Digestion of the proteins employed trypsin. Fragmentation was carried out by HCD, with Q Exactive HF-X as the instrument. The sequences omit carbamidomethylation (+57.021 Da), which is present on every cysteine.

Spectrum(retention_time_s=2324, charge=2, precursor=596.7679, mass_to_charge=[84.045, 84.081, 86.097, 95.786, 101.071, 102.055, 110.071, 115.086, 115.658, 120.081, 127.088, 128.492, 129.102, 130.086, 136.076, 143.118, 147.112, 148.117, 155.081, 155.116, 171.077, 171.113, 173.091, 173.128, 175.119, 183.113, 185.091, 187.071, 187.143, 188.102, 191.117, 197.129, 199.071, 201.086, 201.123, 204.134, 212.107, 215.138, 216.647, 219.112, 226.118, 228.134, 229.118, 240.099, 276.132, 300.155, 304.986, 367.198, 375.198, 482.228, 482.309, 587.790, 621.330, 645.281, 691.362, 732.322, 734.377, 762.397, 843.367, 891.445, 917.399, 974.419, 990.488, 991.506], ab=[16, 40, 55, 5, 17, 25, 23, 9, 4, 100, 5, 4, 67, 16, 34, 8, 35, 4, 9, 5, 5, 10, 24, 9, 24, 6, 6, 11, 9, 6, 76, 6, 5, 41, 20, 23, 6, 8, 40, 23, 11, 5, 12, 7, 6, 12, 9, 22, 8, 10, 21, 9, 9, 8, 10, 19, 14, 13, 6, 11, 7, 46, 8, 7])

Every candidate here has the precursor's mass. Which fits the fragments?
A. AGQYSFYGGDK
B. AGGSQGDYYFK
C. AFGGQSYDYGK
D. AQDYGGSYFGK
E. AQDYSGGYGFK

(C)

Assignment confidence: 0.99
Matched peaks: 84.045 imm. Q-NH3, 84.081 imm. K-NH3, 101.071 imm. Q, 120.081 imm. F, 129.102 y1-H2O, 130.086 y1-NH3, 136.076 imm. Y, 147.112 y1, 191.117 a2, 204.134 y2, 219.112 b2, 276.132 b3, 367.198 y3, 482.228 y4, 645.281 y5, 732.322 y6, 843.367 y7-NH3, 917.399 y8, 974.419 y9